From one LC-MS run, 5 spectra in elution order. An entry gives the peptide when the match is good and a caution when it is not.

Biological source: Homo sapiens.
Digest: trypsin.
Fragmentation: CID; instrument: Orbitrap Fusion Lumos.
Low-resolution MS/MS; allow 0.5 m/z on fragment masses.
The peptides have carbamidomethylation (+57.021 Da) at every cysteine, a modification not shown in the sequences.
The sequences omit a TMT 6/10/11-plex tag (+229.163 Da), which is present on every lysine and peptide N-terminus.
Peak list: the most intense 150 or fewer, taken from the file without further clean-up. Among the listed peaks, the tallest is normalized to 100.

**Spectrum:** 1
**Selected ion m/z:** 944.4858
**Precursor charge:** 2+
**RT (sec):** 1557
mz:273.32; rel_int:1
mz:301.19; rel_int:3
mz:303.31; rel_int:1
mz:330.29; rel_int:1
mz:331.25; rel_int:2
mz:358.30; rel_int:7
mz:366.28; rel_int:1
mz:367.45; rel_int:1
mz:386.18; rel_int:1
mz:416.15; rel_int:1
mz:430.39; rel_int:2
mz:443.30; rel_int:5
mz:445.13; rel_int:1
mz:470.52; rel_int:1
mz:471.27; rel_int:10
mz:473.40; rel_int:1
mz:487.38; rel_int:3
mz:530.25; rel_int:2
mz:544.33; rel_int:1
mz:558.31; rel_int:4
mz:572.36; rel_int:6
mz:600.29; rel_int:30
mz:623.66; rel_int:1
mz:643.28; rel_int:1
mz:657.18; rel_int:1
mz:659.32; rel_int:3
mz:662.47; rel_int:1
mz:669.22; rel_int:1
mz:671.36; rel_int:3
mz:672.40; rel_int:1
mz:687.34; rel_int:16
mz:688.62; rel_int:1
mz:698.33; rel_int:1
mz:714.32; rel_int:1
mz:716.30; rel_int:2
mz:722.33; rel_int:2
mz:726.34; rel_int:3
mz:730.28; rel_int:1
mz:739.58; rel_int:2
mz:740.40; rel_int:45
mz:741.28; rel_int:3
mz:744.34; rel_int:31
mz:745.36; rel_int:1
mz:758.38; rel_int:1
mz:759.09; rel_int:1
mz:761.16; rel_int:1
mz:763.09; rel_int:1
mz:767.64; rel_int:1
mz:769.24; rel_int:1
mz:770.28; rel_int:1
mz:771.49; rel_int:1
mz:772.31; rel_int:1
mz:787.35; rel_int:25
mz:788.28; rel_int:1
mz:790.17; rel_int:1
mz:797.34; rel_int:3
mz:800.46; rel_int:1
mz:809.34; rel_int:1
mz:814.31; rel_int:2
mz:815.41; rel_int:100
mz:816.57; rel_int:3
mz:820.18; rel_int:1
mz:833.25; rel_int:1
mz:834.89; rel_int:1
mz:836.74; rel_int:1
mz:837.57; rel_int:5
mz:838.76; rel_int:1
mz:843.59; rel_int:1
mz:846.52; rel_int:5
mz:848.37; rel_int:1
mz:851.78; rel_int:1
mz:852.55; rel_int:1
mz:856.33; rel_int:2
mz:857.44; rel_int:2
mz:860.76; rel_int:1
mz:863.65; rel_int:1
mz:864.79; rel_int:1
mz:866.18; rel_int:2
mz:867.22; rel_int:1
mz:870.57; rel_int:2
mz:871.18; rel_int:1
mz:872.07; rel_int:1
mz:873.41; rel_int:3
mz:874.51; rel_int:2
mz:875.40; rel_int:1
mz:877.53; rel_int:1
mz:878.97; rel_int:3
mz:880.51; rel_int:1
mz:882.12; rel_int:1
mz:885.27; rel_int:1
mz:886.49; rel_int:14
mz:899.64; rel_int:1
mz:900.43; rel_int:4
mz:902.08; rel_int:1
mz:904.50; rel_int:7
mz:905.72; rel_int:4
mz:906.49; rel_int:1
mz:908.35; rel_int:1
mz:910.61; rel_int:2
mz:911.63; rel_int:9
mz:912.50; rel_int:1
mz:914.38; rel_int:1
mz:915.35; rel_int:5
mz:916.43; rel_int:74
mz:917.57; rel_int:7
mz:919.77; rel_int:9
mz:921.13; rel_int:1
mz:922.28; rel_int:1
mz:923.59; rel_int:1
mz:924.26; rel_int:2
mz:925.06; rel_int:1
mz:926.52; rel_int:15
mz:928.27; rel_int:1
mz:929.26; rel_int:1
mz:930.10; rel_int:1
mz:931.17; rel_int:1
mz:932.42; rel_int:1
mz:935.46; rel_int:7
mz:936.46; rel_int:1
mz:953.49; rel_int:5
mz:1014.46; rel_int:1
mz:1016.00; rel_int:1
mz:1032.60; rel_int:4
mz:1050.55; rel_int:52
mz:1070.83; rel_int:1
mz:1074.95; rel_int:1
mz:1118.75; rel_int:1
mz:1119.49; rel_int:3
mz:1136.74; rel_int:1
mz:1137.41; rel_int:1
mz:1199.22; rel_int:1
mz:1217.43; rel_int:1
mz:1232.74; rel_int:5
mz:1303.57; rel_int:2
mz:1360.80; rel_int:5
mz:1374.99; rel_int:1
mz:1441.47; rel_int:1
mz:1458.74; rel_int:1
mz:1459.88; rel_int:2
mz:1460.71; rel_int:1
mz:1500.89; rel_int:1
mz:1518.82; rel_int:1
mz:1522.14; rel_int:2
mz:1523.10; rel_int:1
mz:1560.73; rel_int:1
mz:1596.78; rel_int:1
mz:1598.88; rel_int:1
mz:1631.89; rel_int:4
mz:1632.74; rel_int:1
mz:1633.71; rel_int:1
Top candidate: TVQEQM(ox)S(ph)ALQAK
Confidence: unlikely
Identified fragments: y1-H2O+ = 358.30 | a4+ = 659.32 | y4-NH3+ = 671.36 | y4-NH3+ M+1 = 672.40 | b4+ = 687.34 | a5+ = 787.35 | b5-H2O+ = 797.34 | b5+ = 815.41 | b5+ M+1 = 816.57 | y6+ = 926.52 | precursor-H2O++ = 935.46 | y9-H3PO4+ = 1232.74 | y10-H3PO4+ = 1360.80 | y11-H3PO4+ = 1459.88 | y11-H3PO4+ M+1 = 1460.71

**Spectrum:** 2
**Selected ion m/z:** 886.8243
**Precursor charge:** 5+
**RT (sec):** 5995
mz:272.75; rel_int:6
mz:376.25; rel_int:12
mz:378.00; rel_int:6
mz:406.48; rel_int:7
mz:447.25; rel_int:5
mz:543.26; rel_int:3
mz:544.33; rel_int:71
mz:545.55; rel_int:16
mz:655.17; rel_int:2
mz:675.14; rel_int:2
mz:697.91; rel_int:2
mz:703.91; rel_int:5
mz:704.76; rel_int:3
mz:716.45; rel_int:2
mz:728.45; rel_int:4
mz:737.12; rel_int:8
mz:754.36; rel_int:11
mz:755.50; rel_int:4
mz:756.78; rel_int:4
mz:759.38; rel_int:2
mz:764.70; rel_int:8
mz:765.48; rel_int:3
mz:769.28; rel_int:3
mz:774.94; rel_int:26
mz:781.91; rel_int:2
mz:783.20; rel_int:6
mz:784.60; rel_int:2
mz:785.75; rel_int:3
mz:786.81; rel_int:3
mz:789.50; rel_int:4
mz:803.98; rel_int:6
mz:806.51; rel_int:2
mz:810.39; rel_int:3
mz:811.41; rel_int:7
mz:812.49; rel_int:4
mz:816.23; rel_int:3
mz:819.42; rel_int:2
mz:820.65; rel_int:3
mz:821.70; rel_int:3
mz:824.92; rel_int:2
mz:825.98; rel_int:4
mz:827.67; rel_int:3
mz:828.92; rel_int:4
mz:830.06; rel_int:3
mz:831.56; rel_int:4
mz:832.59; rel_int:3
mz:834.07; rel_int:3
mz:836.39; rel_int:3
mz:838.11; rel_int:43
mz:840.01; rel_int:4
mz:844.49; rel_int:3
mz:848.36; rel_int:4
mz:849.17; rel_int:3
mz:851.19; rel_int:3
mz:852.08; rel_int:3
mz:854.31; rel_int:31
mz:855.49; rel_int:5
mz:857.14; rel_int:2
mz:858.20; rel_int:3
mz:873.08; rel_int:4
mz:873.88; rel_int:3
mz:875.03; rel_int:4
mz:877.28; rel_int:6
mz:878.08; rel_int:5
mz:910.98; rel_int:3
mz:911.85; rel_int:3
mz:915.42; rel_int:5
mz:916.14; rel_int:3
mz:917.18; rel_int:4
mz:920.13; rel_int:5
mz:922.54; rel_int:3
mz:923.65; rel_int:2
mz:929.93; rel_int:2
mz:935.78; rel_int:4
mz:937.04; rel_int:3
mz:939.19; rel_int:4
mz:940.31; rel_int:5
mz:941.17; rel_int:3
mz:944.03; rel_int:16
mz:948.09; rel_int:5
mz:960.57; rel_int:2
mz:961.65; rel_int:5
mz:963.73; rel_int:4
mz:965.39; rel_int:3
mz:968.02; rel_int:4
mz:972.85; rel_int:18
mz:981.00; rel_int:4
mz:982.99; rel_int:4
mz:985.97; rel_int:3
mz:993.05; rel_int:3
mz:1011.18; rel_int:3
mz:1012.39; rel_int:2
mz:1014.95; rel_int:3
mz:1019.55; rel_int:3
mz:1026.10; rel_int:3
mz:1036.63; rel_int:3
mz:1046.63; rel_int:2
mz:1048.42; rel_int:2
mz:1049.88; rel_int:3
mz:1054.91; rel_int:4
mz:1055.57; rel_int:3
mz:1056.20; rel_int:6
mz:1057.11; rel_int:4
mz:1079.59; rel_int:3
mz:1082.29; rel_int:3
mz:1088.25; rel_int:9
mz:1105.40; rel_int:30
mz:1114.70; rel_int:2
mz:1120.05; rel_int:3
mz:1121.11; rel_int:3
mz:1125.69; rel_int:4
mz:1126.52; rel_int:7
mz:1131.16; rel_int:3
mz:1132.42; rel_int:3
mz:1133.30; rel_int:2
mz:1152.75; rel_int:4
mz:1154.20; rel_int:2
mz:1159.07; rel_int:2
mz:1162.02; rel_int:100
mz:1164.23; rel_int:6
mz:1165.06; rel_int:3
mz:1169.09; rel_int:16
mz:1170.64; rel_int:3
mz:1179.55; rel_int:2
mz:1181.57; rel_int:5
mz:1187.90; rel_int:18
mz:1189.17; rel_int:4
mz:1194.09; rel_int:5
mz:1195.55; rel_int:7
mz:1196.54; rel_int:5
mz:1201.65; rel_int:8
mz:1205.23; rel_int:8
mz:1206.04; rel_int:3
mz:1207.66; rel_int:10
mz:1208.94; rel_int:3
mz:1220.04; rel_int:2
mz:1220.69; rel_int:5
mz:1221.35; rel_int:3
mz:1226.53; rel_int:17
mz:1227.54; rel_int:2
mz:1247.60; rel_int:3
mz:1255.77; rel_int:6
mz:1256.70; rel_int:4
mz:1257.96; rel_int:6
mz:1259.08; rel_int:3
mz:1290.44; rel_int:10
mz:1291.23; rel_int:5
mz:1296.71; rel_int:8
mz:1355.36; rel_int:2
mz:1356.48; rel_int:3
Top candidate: YDVDLSLTTQDTEHDM(ox)VISTS(ph)PSGGSEADIEGPLPAK
Confidence: unlikely
Close rivals: YDVDLS(ph)LTTQDTEHDM(ox)VISTSPSGGSEADIEGPLPAK - unlikely; YDVDLSLTTQDT(ph)EHDM(ox)VISTSPSGGSEADIEGPLPAK - unlikely; YDVDLSLTT(ph)QDTEHDM(ox)VISTSPSGGSEADIEGPLPAK - unlikely
Identified fragments, assuming the first: y1+ = 376.25 | y2+ = 447.25 | y3+ = 544.33 | y5+ = 754.36 | y5+ M+1 = 755.50 | y6+ = 811.41 | y6+ M+1 = 812.49 | b17++ = 1105.40 | b18++ = 1162.02 | b21-H3PO4++ = 1290.44

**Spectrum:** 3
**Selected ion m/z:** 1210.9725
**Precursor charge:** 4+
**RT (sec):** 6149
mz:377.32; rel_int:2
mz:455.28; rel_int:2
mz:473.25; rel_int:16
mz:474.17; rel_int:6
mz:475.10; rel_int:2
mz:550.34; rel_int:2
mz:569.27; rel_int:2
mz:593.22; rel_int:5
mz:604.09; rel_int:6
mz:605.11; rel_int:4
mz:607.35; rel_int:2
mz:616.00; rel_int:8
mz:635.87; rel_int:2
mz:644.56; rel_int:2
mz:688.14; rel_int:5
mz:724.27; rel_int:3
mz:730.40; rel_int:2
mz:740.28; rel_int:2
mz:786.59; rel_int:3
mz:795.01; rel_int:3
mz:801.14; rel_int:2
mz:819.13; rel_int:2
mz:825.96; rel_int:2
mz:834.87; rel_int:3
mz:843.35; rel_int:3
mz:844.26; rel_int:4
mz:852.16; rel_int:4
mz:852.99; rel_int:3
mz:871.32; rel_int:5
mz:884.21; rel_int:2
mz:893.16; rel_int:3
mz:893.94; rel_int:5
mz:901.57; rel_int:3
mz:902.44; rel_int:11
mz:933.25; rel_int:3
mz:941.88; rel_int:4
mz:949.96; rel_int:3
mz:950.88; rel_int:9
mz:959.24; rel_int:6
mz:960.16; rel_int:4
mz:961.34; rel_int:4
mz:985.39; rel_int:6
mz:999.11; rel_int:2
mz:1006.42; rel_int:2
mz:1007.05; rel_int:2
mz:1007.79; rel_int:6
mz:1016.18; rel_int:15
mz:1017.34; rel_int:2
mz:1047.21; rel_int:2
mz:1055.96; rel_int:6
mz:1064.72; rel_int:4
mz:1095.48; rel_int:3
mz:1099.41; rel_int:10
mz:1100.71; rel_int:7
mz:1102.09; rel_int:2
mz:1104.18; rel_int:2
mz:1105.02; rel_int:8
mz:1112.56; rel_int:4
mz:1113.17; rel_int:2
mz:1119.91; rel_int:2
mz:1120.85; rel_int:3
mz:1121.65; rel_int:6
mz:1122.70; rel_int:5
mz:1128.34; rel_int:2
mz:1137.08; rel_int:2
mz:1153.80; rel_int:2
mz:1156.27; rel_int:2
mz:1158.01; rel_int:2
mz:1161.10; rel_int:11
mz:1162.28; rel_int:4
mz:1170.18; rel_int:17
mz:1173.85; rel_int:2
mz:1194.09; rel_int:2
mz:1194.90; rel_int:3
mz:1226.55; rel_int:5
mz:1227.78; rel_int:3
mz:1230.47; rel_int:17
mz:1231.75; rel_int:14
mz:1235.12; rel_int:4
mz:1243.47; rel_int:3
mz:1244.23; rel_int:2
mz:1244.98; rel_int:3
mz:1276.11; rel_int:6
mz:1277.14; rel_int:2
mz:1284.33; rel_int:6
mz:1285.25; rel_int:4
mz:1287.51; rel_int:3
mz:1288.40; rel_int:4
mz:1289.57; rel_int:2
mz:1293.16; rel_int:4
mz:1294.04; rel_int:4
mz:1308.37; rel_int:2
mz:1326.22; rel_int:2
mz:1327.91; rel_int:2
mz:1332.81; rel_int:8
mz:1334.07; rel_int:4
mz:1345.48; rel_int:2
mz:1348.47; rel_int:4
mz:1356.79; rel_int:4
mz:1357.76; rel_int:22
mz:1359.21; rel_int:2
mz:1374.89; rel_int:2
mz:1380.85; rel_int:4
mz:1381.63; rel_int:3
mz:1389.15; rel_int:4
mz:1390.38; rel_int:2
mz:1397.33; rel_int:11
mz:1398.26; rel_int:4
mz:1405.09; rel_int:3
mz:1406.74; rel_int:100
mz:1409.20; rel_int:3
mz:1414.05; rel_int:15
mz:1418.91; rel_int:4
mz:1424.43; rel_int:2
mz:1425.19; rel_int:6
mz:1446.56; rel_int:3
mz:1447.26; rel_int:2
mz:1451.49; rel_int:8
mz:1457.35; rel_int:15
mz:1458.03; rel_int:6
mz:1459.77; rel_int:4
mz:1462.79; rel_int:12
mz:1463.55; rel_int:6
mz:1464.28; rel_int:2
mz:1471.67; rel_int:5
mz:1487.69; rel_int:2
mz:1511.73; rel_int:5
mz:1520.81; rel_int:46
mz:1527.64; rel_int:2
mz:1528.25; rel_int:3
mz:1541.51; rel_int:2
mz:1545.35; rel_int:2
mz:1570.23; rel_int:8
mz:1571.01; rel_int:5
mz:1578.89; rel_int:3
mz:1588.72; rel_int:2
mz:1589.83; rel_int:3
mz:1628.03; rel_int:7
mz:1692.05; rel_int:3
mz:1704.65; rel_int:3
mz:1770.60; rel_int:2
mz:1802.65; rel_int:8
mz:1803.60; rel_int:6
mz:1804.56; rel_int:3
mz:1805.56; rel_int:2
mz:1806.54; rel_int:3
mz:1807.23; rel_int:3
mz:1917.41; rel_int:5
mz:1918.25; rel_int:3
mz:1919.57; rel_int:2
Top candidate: FSEMM(ox)NNMGGDEDVDLPEVDGADDDS(ph)QDS(ph)DDEKMPDLE
Confidence: likely
Close rivals: FSEM(ox)MNNMGGDEDVDLPEVDGADDDS(ph)QDS(ph)DDEKMPDLE - unlikely
From protein: Prostaglandin E synthase 3 (PTGES3, Q15185)
Protein positions: 123-160
Identified fragments, assuming the first: y4+ = 473.25 | y4+ M+1 = 474.17 | b3+ = 593.22 | b4+ = 724.27 | b5+ = 871.32 | b6+ = 985.39 | b16++ = 1016.18 | b7+ = 1099.41 | b8+ = 1230.47 | b9+ = 1287.51 | b23++ or y21++ = 1357.76 | y22-H2O++ or y22-NH3++ = 1397.33 | y23-H3PO4++ = 1414.05 | y23++ = 1462.79 | y25-H3PO4++ = 1520.81 | b12+ = 1588.72 | b14+ = 1802.65 | b14+ M+1 = 1803.60

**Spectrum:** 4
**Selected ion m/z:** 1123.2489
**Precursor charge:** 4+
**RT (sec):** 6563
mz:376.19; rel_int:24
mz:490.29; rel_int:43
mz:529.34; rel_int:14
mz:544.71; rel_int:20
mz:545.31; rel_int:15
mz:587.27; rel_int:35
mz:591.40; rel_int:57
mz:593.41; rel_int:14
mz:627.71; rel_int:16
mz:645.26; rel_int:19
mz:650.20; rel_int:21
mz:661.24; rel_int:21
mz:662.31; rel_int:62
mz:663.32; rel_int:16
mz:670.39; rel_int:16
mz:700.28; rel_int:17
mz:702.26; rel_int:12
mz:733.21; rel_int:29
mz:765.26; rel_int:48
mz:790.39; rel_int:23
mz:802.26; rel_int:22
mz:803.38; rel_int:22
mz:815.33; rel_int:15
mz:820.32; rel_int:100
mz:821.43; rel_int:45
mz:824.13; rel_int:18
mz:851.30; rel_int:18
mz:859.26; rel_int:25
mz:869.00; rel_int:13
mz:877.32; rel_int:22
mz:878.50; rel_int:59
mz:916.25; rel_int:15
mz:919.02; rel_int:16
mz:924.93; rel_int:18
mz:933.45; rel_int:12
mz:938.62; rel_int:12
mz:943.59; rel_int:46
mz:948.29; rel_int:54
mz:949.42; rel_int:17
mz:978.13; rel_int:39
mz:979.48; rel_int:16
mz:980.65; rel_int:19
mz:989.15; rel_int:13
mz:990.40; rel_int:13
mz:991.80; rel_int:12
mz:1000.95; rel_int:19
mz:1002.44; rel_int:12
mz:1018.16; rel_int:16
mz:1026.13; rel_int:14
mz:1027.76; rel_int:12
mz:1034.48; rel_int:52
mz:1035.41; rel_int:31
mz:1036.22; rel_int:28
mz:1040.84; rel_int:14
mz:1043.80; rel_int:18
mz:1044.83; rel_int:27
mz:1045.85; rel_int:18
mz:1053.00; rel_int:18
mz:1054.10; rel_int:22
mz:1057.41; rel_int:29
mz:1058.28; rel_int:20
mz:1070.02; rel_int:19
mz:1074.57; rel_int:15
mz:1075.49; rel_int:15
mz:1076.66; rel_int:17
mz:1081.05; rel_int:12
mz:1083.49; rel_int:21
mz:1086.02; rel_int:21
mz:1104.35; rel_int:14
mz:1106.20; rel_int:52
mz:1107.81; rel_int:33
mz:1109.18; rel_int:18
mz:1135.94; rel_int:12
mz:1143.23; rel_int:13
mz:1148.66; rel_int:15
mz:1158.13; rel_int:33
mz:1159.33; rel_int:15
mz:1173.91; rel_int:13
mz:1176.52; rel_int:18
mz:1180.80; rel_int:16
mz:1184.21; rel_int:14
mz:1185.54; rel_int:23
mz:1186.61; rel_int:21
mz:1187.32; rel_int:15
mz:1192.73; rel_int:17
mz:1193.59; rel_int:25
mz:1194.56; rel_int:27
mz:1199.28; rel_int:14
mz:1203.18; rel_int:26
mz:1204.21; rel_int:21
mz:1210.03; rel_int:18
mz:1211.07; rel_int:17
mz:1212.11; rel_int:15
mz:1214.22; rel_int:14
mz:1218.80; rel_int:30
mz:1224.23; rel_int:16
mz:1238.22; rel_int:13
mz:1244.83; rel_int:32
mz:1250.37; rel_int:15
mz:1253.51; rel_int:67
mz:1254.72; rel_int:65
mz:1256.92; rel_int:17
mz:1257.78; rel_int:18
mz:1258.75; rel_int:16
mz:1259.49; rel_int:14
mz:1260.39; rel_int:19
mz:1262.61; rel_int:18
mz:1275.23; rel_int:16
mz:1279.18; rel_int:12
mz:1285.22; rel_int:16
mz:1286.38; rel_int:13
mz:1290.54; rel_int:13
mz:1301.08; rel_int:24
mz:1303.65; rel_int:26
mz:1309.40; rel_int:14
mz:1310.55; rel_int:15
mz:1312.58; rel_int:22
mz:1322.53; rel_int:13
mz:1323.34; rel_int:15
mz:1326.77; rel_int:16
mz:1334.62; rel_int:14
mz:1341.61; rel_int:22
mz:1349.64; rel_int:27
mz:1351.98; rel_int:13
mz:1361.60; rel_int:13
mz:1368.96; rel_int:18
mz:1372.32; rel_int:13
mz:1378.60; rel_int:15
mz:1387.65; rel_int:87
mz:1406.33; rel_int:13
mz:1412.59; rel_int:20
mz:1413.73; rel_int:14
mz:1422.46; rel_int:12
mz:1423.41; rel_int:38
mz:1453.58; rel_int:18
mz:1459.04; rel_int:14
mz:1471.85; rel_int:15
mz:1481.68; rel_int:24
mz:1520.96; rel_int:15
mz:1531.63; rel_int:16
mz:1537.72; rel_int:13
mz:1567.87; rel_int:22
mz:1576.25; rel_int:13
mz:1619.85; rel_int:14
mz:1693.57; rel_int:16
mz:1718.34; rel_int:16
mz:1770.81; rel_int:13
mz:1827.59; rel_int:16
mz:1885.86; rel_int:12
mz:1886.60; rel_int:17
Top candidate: SQSEESASAFSADDLMSIDLAEQMANDS(ph)DDSISAATNK
Confidence: possible
Close rivals: SQSEESASAFSADDLMSIDLAEQMANDSDDS(ph)ISAATNK - unlikely; SQSEESASAFSADDLMS(ph)IDLAEQMANDSDDSISAATNK - unlikely
From protein: Double-strand break repair protein MRE11 (MRE11, P49959)
Protein positions: 531-568
Identified fragments, assuming the first: y1+ = 376.19 | y2+ = 490.29 | y3+ = 591.40 | b4+ = 661.24 | y4+ = 662.31 | y4+ M+1 = 663.32 | y5+ = 733.21 | b5+ = 790.39 | y6+ = 820.32 | y6+ M+1 = 821.43 | b6-H2O+ or y14++ = 859.26 | b6+ = 877.32 | y7+ = 933.45 | b7+ = 948.29 | b7+ M+1 = 949.42 | b9+ = 1106.20 | y20++ = 1203.18 | b10+ = 1253.51 | b22++ = 1257.78 | y21++ = 1259.49 | b11-H2O+ = 1322.53 | b16+ = 1885.86

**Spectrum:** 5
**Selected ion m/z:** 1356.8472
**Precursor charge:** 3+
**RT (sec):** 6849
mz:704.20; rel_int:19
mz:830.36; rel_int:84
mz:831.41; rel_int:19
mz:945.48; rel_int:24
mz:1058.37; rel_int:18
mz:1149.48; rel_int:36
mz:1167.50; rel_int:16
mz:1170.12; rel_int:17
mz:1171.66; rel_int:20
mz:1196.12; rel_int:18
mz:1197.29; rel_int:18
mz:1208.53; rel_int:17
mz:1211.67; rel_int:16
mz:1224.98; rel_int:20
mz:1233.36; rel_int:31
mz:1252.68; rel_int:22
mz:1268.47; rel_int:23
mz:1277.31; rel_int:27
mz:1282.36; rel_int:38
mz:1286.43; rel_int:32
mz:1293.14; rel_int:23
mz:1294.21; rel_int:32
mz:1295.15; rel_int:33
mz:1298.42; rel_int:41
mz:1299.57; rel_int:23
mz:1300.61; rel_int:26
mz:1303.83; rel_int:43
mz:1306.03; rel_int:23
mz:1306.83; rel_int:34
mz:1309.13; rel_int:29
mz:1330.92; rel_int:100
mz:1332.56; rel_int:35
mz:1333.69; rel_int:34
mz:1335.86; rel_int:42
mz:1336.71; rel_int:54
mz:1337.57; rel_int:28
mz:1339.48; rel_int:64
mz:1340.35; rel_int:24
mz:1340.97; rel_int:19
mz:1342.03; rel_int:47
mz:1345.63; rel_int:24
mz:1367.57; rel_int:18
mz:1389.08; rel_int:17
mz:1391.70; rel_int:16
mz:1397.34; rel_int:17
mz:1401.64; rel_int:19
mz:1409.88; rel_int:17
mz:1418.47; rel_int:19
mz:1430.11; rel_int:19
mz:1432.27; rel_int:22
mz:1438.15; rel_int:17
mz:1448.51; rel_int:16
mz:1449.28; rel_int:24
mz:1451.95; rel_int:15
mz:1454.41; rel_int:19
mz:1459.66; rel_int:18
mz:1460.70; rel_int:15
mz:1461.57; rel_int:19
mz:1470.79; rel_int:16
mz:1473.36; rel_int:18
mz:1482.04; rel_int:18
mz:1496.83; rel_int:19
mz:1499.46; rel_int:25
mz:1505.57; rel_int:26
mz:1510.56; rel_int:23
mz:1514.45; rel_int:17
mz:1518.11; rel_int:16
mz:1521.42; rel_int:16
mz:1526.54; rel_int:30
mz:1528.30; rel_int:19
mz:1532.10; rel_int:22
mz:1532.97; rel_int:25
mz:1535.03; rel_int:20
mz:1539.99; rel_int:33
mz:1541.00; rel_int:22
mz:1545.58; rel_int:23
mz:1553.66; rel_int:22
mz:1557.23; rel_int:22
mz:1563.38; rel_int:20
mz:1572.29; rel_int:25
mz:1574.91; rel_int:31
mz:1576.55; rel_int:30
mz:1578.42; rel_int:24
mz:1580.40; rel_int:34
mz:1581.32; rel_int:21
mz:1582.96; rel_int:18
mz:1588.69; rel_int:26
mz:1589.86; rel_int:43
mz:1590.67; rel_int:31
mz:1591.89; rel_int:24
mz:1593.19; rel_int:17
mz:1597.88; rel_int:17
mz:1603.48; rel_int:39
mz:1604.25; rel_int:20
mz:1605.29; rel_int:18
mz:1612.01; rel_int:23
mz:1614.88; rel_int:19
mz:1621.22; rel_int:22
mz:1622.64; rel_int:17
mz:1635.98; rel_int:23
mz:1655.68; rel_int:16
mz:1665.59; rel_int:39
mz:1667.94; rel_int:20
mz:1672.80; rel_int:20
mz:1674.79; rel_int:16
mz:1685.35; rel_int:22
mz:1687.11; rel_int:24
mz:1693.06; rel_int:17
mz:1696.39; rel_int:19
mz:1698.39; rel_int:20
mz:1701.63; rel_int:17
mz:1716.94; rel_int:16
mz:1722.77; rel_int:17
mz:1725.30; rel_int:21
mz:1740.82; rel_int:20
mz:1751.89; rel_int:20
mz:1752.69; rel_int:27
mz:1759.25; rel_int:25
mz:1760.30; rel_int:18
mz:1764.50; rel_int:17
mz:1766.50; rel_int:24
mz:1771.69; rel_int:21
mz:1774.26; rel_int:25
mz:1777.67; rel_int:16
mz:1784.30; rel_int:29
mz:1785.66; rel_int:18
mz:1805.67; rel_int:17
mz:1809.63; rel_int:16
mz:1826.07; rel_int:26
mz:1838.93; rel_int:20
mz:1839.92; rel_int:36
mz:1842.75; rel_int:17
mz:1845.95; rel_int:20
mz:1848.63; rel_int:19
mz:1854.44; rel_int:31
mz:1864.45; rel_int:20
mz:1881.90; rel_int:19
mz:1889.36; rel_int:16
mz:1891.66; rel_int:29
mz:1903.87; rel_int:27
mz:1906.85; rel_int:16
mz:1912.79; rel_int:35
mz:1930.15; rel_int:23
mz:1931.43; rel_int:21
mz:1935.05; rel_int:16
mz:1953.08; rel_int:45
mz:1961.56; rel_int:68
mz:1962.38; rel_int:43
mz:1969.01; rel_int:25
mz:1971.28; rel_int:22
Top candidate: no reliable match